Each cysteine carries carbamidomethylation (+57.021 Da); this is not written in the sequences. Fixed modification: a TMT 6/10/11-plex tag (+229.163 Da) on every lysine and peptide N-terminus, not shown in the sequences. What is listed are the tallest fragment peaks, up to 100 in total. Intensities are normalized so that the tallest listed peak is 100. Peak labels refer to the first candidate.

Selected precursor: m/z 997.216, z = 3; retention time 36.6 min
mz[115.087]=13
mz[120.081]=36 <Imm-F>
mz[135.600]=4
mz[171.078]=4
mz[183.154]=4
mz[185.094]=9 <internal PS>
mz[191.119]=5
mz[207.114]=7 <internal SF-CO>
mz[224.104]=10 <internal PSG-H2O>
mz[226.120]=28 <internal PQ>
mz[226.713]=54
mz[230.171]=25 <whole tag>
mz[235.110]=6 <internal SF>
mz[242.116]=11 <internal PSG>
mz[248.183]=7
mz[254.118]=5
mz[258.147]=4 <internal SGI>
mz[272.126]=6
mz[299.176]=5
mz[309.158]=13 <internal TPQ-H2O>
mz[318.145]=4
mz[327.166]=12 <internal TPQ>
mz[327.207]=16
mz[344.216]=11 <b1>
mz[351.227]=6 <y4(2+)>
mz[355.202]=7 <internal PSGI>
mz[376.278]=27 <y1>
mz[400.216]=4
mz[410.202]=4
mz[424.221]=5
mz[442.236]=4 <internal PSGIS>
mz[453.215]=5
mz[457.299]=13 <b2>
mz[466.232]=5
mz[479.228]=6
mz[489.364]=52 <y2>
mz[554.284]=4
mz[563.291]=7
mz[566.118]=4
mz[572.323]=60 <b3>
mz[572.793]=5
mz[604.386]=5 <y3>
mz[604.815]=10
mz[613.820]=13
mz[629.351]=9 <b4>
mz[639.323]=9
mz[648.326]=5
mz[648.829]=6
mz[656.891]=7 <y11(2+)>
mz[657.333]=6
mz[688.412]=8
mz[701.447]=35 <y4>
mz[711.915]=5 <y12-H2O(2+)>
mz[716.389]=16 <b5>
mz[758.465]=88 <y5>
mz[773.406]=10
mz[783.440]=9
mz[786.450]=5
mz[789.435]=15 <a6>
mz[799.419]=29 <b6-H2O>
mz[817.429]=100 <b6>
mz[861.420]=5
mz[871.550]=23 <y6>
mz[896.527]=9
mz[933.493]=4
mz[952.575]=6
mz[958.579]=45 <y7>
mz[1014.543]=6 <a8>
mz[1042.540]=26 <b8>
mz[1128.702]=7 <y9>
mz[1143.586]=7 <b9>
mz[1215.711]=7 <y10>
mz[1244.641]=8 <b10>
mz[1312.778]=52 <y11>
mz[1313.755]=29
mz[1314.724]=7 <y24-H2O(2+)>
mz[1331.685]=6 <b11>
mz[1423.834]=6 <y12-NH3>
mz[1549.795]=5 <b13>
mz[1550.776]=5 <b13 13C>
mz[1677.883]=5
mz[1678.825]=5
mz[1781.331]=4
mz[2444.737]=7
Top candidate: NLN[Deamidated]GSTPQTTSFAQPSGISLGPDLK (prob. 99%)
Chemical formula: C125[13C]8H215N31[15N]2O44; Calculated monoisotopic mass: 2988.5810 Da; Matched intensity: 72%; Bonds covered: 21 of 24; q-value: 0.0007; Neutral mass: 2988.626 Da; Order not fixed by the main ion series: P7-Q8, F12-A13, G17-I18

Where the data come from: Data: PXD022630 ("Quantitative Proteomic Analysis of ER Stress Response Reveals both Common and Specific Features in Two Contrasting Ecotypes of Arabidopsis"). The sample is from Arabidopsis thaliana. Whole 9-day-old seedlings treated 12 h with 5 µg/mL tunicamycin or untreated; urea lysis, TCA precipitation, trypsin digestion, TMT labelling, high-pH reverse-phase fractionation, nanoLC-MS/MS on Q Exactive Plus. Sample details: material: whole seedlings. enzyme=trypsin. The experiment used HCD for fragmentation.